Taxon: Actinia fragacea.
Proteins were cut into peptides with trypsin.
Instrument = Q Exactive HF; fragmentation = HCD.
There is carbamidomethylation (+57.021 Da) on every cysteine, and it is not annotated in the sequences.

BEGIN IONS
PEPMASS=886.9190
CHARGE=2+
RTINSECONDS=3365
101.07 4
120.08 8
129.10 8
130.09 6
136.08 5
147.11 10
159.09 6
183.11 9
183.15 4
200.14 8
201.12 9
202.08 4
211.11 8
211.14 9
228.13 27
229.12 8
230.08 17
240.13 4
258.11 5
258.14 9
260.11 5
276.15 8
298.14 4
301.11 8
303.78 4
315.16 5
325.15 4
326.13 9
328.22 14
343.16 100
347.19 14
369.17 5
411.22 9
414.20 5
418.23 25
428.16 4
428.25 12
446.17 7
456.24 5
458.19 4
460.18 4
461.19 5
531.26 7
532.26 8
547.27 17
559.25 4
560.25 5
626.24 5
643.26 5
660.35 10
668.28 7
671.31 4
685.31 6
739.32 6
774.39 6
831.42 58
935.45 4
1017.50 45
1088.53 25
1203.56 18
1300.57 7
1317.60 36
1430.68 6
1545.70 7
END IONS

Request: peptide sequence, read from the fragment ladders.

Precursor (2+) at m/z 886.9190: neutral mass 1771.823 Da.

In the y series, reading runs from the C-terminus and begins at water plus a proton (19.018):
y1 147.11: +128.09 = K
y2 276.15: +129.04 = E
y3 347.19: +71.04 = A
y4 418.23: +71.04 = A
y5 547.27: +129.04 = E
y6 660.35: +113.08 = L/I
y7 774.39: +114.04 = N
y8 831.42: +57.03 = G
y9 1017.50: +186.08 = W
y10 1088.53: +71.03 = A
y11 1203.56: +115.03 = D
y12 1317.60: +114.04 = N
y13 1430.68: +113.08 = L/I
y14 1545.70: +115.02 = D
Subtracting the last y ion from MH+: 227.13 = a gap consistent with A + R, or L/I + N, or Q + V

We read the b series from the N-terminus, starting from a proton (1.007):
b2 228.13: +227.12 = a gap consistent with A + R, or L/I + N, or Q + V
b3 343.16: +115.03 = D
b4 456.24: +113.08 = L/I
b6 685.31: +229.07 = a gap consistent with D + N

So far the sequence reads (227.12 Da)DLNDAWGNLEAAEK, with masses in place of the unread parts. I and L are not distinguished.

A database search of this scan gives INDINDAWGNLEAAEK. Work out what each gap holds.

- IN: calculated 227.127, observed 227.12
Whole peptide: calculated 1771.838 Da, measured 1771.823.

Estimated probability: 0.99
Peak labels:
- 129.10: y1-H2O
- 130.09: y1-NH3
- 147.11: y1
- 159.09: imm. W
- 200.14: a2
- 201.12: int(DI-CO)
- 202.08: int(ND-CO)
- 211.11: b2-NH3
- 228.13: b2
- 229.12: int(DI)
- 230.08: int(ND)
- 258.14: y2-H2O
- 276.15: y2
- 301.11: int(NDA)
- 315.16: a3
- 325.15: b3-H2O
- 326.13: b3-NH3
- 343.16: b3
- 347.19: y3
- 414.20: int(INDA)
- 418.23: y4
- 428.25: a4
- 456.24: b4
- 458.19: int(DIND)
- 547.27: y5
- 660.35: y6
- 668.28: b6-NH3
- 685.31: b6
- 739.32: b7-NH3
- 774.39: y7
- 831.42: y8
- 1017.50: y9
- 1088.53: y10
- 1203.56: y11
- 1300.57: y12-NH3
- 1317.60: y12
- 1430.68: y13
- 1545.70: y14